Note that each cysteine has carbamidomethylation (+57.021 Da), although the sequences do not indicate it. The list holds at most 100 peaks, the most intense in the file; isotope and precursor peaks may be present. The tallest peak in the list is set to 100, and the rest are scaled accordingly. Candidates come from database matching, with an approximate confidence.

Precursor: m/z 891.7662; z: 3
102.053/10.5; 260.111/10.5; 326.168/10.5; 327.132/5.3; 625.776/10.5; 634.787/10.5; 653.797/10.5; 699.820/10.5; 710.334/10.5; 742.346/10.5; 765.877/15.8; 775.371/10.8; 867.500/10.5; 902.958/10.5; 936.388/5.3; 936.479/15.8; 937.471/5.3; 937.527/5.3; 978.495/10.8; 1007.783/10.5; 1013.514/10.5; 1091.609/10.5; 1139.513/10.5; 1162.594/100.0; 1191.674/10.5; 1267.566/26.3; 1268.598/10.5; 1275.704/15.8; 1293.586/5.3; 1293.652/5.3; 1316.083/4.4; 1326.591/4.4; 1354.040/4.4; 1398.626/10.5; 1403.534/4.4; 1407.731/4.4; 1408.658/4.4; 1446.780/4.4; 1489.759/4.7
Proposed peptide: TNDPNVHFDVQMLPEVIDADYIK - 60%
Precursor neutral mass: 2672.277 Da
Fragment assignments: 327.132 -> internal NDP; 625.776 -> b11-NH3(2+); 699.820 -> b12(2+); 710.334 -> internal PNVHFD; 1139.513 -> b10; 1162.594 -> y10; 1267.566 -> b11; 1275.704 -> y11; 1398.626 -> b12

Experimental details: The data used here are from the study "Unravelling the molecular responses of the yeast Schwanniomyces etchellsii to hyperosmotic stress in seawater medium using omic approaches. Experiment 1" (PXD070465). Enzymatic digestion was performed using trypsin. Acquired on TripleTOF 6600+.